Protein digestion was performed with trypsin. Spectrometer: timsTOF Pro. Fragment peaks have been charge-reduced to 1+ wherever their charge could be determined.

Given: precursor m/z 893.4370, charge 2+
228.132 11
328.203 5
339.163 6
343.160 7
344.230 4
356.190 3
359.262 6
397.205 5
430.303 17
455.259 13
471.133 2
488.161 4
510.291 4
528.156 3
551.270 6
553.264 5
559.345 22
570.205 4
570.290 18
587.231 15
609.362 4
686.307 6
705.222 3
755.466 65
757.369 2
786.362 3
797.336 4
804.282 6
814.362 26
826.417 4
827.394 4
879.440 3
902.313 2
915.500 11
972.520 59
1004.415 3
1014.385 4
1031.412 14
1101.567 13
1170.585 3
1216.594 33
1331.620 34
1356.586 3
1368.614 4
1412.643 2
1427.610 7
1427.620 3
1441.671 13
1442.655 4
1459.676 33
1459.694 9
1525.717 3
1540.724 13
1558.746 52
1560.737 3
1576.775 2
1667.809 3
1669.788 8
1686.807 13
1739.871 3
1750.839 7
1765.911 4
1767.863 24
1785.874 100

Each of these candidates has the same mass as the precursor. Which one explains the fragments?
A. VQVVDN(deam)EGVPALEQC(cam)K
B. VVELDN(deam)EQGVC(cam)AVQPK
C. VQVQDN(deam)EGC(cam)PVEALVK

Answer C: VQVQDN(deam)EGC(cam)PVEALVK.

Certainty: very strong, 99%
Identified fragments:
y3	359.262
y4	430.303
y5	559.345
y7	755.466
y8	915.500
y9	972.520
y10	1101.567
y11	1216.594
y12	1331.620
y13	1459.676
y14	1558.746
y15	1686.807
b2	228.132
b4	455.259
b5	570.290
b7	814.362
b9	1031.412
b12	1356.586
b13	1427.610
y13-H2O	1441.671
y13-NH3	1442.655
y15-NH3	1669.788
b5-NH3	553.264
b7-NH3	797.336
b9-NH3	1014.385
a7	786.362
prec	1785.874
int. VQD	343.160
int. QDN(deam)E	488.161
int. PVEAL	510.291
int. PVEALV	609.362